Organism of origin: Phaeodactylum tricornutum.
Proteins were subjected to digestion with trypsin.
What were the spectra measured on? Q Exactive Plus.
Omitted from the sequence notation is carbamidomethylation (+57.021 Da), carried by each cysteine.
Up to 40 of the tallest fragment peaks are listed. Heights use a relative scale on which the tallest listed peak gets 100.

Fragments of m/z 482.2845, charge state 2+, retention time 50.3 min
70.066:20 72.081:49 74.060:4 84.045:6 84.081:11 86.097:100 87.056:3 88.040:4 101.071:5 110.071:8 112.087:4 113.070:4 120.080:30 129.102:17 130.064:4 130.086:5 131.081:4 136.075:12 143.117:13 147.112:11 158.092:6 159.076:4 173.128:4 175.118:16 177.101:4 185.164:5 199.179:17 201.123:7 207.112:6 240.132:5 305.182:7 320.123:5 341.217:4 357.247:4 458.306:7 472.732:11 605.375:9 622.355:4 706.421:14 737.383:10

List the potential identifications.
GTVTFGLLR, 99%

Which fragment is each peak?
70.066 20 unknown
72.081 49 imm V
74.060 4 imm T
84.045 6 unknown
84.081 11 unknown
86.097 100 imm L/I
87.056 3 unknown
88.040 4 unknown
101.071 5 unknown
110.071 8 unknown
112.087 4 imm R-NH3
113.070 4 unknown
120.080 30 imm F
129.102 17 unknown
130.064 4 unknown
130.086 5 unknown
131.081 4 a2
136.075 12 unknown
143.117 13 unknown
147.112 11 unknown
158.092 6 y1-NH3
159.076 4 b2
173.128 4 int TV-CO
175.118 16 y1
177.101 4 unknown
185.164 5 unknown
199.179 17 unknown
201.123 7 int TV
207.112 6 unknown
240.132 5 b3-H2O
305.182 7 unknown
320.123 5 unknown
341.217 4 unknown
357.247 4 unknown
458.306 7 y4
472.732 11 unknown
605.375 9 y5
622.355 4 unknown
706.421 14 y6
737.383 10 unknown

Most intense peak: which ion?
The ion imm L/I accounts for m/z 86.097: the immonium ion of leucine or isoleucine.